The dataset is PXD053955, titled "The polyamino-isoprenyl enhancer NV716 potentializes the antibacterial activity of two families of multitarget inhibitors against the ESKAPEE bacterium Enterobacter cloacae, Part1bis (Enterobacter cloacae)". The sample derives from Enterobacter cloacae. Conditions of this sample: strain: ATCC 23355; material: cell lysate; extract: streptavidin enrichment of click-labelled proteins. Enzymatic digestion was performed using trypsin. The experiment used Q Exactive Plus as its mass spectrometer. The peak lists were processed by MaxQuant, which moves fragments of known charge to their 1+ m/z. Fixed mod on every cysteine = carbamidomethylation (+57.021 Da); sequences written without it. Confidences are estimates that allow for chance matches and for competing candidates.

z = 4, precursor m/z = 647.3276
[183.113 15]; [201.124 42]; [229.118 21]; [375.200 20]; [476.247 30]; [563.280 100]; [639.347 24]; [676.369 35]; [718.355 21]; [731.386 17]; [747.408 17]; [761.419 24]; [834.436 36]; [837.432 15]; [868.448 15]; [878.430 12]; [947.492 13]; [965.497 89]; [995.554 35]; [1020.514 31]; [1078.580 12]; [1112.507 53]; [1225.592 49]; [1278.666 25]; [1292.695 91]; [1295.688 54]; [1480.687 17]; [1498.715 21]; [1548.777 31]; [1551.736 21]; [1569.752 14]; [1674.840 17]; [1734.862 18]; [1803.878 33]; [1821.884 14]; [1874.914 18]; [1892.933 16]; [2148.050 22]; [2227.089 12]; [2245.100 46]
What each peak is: 375.200 = y3; 476.247 = y4; 563.280 = y5; 676.369 = y6; 747.408 = y7; 834.436 = y8; 1020.514 = y9; 2148.050 = y18; 2245.100 = y19; 229.118 = b2; 2227.089 = y19-H2O; 718.355 = b12-H2O²⁺; 1548.777 = b13-H2O; 1734.862 = b14-H2O; 1821.884 = b15-H2O; 1892.933 = b16-H2O; 201.124 = a2
Best candidate: EVLPPQHNCLHQLWSALSTAER (0.90)
Chemical formula: C113H176N34O34S | Calculated monoisotopic mass: 2585.2809 Da | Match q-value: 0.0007 | Observed mass: 2585.281 Da